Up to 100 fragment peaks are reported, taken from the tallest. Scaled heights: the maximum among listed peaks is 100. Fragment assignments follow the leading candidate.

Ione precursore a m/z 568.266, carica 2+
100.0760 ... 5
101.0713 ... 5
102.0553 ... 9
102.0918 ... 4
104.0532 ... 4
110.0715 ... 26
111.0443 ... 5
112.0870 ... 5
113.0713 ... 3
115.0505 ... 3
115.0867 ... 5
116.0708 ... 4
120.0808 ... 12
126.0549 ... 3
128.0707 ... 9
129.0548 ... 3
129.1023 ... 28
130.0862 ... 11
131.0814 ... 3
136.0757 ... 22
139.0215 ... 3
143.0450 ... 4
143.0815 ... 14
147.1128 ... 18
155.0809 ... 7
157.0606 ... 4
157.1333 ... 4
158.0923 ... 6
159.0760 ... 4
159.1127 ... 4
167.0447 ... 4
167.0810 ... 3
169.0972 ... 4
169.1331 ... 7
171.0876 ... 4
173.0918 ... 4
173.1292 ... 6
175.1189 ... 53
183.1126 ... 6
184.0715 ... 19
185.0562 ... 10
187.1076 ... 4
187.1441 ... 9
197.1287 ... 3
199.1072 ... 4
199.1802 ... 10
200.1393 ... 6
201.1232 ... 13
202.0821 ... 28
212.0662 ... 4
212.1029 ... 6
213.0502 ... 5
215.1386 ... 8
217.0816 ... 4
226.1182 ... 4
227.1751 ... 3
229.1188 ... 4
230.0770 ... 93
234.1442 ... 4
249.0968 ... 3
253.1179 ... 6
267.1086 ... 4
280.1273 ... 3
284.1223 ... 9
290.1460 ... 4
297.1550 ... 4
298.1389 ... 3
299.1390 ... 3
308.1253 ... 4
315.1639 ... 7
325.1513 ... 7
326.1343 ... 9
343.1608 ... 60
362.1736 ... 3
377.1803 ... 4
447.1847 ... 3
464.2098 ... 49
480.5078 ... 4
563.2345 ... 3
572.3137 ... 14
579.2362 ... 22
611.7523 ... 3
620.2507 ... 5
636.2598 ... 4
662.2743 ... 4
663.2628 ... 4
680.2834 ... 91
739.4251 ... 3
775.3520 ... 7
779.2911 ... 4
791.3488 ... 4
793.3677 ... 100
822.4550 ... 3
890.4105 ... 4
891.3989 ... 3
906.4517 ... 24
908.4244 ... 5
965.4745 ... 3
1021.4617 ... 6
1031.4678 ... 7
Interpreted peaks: 175.12: y1, 290.15: y2, 377.18: y3, 464.21: y4, 579.24: y5, 680.28: y6, 793.37: y7, 906.45: y8, 230.08: b2, 343.16: b3, 158.09: y1-NH3, 447.18: y4-NH3, 662.27: y6-H2O, 663.26: y6-NH3, 775.35: y7-H2O, 212.07: b2-H2O, 213.05: b2-NH3, 325.15: b3-H2O, 326.13: b3-NH3, 202.08: a2, 315.16: a3, 187.14: int IT-CO, 197.13: int IT-H2O, 199.18: int II-CO, 201.12: int DI-CO, 215.14: int IT, 217.08: int TD, 227.18: int II, 229.12: int DI, 112.09: immonium R-NH3
First choice: NDIITDSSDR
How sure: 99%
Elemental formula: C44H74N14O21
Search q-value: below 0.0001
Protein match: RE22315p (anon-21Ca, Q8SXU0)
Location: 57-66
Protein's organism: Drosophila melanogaster
Neutral mass: 1134.517 Da

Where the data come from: Organism of origin: Drosophila melanogaster. Digestion was done with trypsin. The instrument in this experiment was Q Exactive; ions were fragmented by HCD.